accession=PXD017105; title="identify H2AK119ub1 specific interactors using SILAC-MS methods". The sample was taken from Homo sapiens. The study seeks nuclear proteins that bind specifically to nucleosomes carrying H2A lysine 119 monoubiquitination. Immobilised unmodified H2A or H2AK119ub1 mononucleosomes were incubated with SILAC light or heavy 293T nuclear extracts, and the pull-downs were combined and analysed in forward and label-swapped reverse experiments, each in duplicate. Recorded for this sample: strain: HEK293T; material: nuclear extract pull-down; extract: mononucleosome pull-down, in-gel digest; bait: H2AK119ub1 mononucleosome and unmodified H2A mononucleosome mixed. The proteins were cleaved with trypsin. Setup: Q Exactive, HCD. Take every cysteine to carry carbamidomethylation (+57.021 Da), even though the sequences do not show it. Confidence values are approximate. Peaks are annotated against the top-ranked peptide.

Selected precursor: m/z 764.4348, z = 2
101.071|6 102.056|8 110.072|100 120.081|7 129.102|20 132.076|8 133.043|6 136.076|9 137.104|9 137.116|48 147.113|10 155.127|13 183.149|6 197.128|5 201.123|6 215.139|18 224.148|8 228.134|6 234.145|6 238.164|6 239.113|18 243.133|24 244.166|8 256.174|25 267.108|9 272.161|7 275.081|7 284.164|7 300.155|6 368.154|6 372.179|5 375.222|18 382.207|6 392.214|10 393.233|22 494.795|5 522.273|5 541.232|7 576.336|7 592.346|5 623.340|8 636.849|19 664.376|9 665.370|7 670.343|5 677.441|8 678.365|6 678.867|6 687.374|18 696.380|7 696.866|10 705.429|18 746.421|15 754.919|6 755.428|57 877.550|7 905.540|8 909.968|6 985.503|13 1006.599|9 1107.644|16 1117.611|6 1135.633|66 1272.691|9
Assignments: 155.127 is y(1) +K(+8.01); 256.174 is y(2) +T; 393.233 is y(3) +H; 522.273 is y(4) +E; 382.207 is b(3) +R(+10.01)SQ; 592.346 is b(5) +PL; 705.429 is b(6) +I; 905.540 is b(8) +SL; 1006.599 is b(9) +T; 1135.633 is b(10) +E; 1272.691 is b(11) +H; 636.849 is b(11) 2+; 687.374 is b(12) 2+ +T; 137.116 is y(1)-H2O; 238.164 is y(2)-H2O; 375.222 is y(3)-H2O; 494.795 is b(9)-H2O 2+; 678.365 is b(12)-H2O 2+; 877.550 is a(8); 1107.644 is a(10); 755.428 is p-H2O 2+; 197.128 is int LT-H2O; 201.123 is int IS; 215.139 is int LT; 239.113 is int HT; 267.108 is int EH; 368.154 is int TEH; 101.071 is imm. Q; 102.056 is imm. E; 110.072 is imm. H; 678.867 is b(12)-H2O 2+ isotope
Candidates:
  R(+10.01)SQPLISLTEHTK(+8.01), 99%
Modified residues: a heavy SILAC label on R1 and a heavy SILAC label on K13; Formula: C53[13C]12H112N14[15N]6O21; Mass error: +1.0 ppm; Matched intensity: 67%; Source protein: WD repeat-containing protein 76 (WDR76, Q9H967); Residues: 484-496; Species: Homo sapiens; Observed mass: 1526.855 Da; Residues the ladder does not order: R1-Q3, P4-L5, S7-L8